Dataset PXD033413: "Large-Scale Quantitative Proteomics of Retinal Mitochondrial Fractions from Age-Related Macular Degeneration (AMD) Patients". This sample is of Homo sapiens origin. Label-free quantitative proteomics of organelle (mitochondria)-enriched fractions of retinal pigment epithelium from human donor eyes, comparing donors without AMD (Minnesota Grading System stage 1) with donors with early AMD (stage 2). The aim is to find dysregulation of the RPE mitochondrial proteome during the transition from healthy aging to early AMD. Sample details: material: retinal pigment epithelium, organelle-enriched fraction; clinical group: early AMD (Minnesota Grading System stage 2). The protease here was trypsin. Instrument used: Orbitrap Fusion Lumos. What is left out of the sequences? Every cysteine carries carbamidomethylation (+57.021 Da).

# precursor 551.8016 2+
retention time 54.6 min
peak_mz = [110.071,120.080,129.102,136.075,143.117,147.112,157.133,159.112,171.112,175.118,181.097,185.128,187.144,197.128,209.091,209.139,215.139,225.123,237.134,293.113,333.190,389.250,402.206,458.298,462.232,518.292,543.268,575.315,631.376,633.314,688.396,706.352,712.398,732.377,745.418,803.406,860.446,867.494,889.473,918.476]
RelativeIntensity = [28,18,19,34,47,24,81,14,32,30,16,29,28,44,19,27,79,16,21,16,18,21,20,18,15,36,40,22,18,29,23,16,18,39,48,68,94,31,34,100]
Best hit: AISVVEEDLK, 70%
Precursor neutral mass: 1101.589 Da
Marked peaks:
129.10,y1-18
147.11,y1
157.13,a2
185.13,b2
633.31,y5
732.38,y6
918.48,y8